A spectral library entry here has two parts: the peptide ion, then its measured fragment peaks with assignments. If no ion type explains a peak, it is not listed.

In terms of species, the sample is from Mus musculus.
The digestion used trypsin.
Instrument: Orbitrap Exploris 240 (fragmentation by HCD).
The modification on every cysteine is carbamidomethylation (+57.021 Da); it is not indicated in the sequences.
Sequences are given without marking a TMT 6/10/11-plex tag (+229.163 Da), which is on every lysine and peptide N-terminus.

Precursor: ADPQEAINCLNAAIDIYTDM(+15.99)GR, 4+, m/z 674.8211
(416.228,100.0) <b_2+>
(841.410,69.2) <b_6+>
(641.335,60.4) <b_4+>
(694.303,51.0) <y_6-CH4SO+>
(770.375,50.2) <b_5+>
(922.410,36.5) <y_8-CH4SO+>
(758.300,33.9) <y_6+>
(136.074,32.8) <imm Y>
(315.172,30.4) <y_3-CH4SO+>
(595.241,27.0) <y_5+>
(954.493,26.1) <b_7+>
(531.243,24.8) <y_5-CH4SO+>
(807.384,21.4) <y_7-CH4SO+>
(275.076,18.0) <internal NC>
(1035.492,15.7) <y_9-CH4SO+>
(986.407,15.6) <y_8+>
(388.159,15.1) <internal INC>
(379.170,12.5) <y_3+>
(513.279,11.6) <b_3+>
(1068.534,11.3) <b_8+>
(133.041,10.2) <imm C(cam)>
(871.382,10.2) <y_7+>
(494.195,9.7) <y_4+>
(1106.527,9.6) <y_10-CH4SO+>
(228.131,9.4) <internal IN>
(201.120,9.1) <internal ID-CO>
(430.198,8.9) <y_4-CH4SO+>
(742.380,8.6) <a_5+>
(186.084,8.6) <internal NA>
(158.090,8.1) <y_1-NH3+>
(229.115,7.9) <internal ID>
(813.415,7.5) <a_6+>
(613.341,7.4) <a_4+>
(459.195,7.3) <internal AINC>
(232.137,6.9) <y_2+>
(175.116,6.8) <y_1+>
(1291.606,6.7) <y_12-CH4SO+>
(299.166,6.6) <internal AIN>
(226.115,6.3) <internal PQ>
(824.385,5.6) <b_6-NH3+>
(1099.490,5.5) <y_9+>
(230.166,5.3) <tag ion>
(257.120,5.2) <internal NAA>
(301.202,5.2) <b_1+>
(1177.563,4.8) <y_11-CH4SO+>
(502.200,4.6) <internal NCLN>
Estimated probability: 99%

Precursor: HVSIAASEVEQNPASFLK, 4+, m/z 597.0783
(723.447,100.0) <y_4+>
(376.270,78.2) <y_1+>
(489.352,64.7) <y_2+>
(503.772,58.5) <b_8-H2O++>
(439.251,54.9) <b_7-H2O++>
(553.321,53.3) <b_3+>
(369.224,52.1) <b_5++>
(891.535,43.0) <y_6+>
(636.418,40.1) <y_3+>
(737.437,39.8) <b_5+>
(120.079,37.9) <imm F>
(230.166,35.8) <tag ion>
(666.403,30.5) <b_4+>
(1024.544,30.4) <b_8+>
(512.776,28.4) <b_8++>
(808.474,28.1) <b_6+>
(466.290,28.0) <b_2+>
(277.164,27.6) <b_3++>
(535.311,27.5) <b_3-H2O+>
(794.484,26.2) <y_5+>
(404.741,25.0) <b_6++>
(367.223,21.9) <b_1+>
(333.706,21.0) <b_4++>
(324.700,20.1) <b_4-H2O++>
(141.100,15.5) <internal PA-CO>
(217.078,14.8) <internal SE>
(240.094,14.7) <internal EQ-H2O>
(895.504,12.9) <b_7+>
(268.159,12.5) <b_3-H2O++>
(877.495,12.4) <b_7-H2O+>
(1123.611,12.0) <b_9+>
(648.392,11.8) <b_4-H2O+>
(1252.648,11.7) <b_10+>
(169.094,11.0) <internal PA>
(201.120,10.4) <internal SI>
(229.115,10.1) <internal EV>
(212.099,9.9) <internal NP>
(448.257,9.8) <b_7++>
(562.310,9.7) <b_9++>
(1006.536,9.4) <b_8-H2O+>
(238.115,9.0) <internal PAS-H2O>
(110.070,8.7) <imm H>
(873.524,7.7) <y_6-H2O+>
(243.105,7.3) <internal QN>
(256.125,7.2) <internal PAS>
(638.410,7.0) <a_4+>
(258.105,6.5) <internal EQ>
(316.145,6.4) <internal SEV>
(626.832,6.4) <b_10++>
(199.068,6.2) <internal SE-H2O>
Estimated probability: 99%

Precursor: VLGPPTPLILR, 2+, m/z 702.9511
(230.166,100.0) <tag ion>
(1076.663,88.6) <y_10+>
(963.582,71.0) <y_9+>
(329.233,66.0) <b_1+>
(301.239,51.9) <a_1+>
(499.336,50.2) <b_3+>
(906.561,44.2) <y_8+>
(794.484,41.7) <b_6+>
(175.116,40.3) <y_1+>
(442.316,38.1) <b_2+>
(1004.616,21.0) <b_8+>
(776.473,16.9) <b_6-H2O+>
(611.414,16.5) <y_5+>
(809.509,16.3) <y_7+>
(211.141,14.1) <internal PL>
(889.535,12.4) <y_8-NH3+>
(594.388,11.6) <y_5-NH3+>
(324.223,9.8) <internal PLI>
(183.146,9.0) <internal PL-CO>
(946.555,9.0) <y_9-NH3+>
(766.489,8.7) <a_6+>
(271.172,8.4) <y_2-NH3+>
(976.622,8.3) <a_8+>
(414.321,7.9) <a_2+>
(1117.699,7.8) <b_9+>
(596.388,7.7) <b_4+>
(288.198,6.7) <y_2+>
(296.156,6.6) <internal PPT>
(619.371,5.8) <internal PPTPLI>
(158.090,5.6) <y_1-NH3+>
(506.289,4.9) <internal PPTPL>
Estimated probability: 99%

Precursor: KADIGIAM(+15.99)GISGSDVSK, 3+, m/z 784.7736
(908.473,100.0) <y_7+>
(472.295,90.5) <b_5++>
(387.244,89.7) <b_3++>
(564.354,78.4) <b_7++>
(528.836,69.4) <b_6++>
(463.301,59.8) <y_2+>
(821.443,50.6) <y_6+>
(562.367,49.0) <y_3+>
(943.582,47.0) <b_5+>
(773.479,42.2) <b_3+>
(230.166,36.0) <tag ion>
(666.381,29.8) <b_9++>
(376.270,25.7) <y_1+>
(1078.576,24.7) <y_9+>
(677.391,24.1) <y_4+>
(637.871,24.0) <b_8++>
(1056.666,23.2) <b_6+>
(764.422,20.1) <y_5+>
(1028.670,17.8) <a_6+>
(1127.700,16.3) <b_7+>
(443.785,14.1) <b_4++>
(1161.612,12.5) <y_10-CH4SO+>
(886.561,12.3) <b_4+>
(1232.648,11.5) <y_11-CH4SO+>
(1267.755,9.9) <b_9-CH4SO+>
(587.418,9.1) <b_1+>
(1021.556,8.6) <y_8+>
(890.463,7.8) <y_7-H2O+>
(219.076,7.7) <internal AM(+15.99)>
(276.097,7.1) <internal AM(+15.99)G>
(347.114,6.6) <internal SGSD>
(205.061,5.9) <internal M(+15.99)G>
(1210.737,5.6) <b_8-CH4SO+>
(658.454,5.0) <b_2+>
(318.143,4.2) <internal M(+15.99)GI>
(858.566,3.9) <a_4+>
(763.444,3.7) <p-CH4SO+++>
(722.923,3.5) <b_10++>
Estimated probability: 99%

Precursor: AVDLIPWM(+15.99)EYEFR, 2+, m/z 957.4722
(515.295,100.0) <b_3+>
(628.377,69.6) <b_4+>
(741.458,53.0) <b_5+>
(1110.488,43.0) <y_8-CH4SO+ M+1>
(1109.485,36.7) <y_8-CH4SO+>
(230.166,31.2) <tag ion>
(301.202,25.6) <b_1+>
(322.182,25.4) <y_2+>
(175.116,16.3) <y_1+>
(273.208,15.2) <a_1+>
(713.464,13.7) <a_5+>
(1335.650,13.3) <y_10-CH4SO+>
(614.283,12.0) <y_4+>
(284.135,11.3) <internal PW>
(400.270,9.9) <b_2+>
(600.382,7.7) <a_4+>
(1223.571,7.5) <y_9-CH4SO+ M+1>
(158.090,7.3) <y_1-NH3+>
(305.156,7.1) <y_2-NH3+>
(925.474,5.7) <p-CH4SO++>
(1222.562,5.7) <y_9-CH4SO+>
(743.322,5.4) <y_5+>
(136.074,5.3) <imm Y>
(256.140,4.9) <internal PW-CO>
(725.311,4.9) <y_5-H2O+>
(372.275,4.8) <a_2+>
(120.079,4.2) <imm F>
(431.168,4.0) <internal PWM(+15.99)>
(826.359,3.5) <y_6-CH4SO+>
(1450.679,2.8) <y_11-CH4SO+>
(1549.747,2.6) <y_12-CH4SO+>
(560.208,2.3) <internal PWM(+15.99)E>
Estimated probability: 99%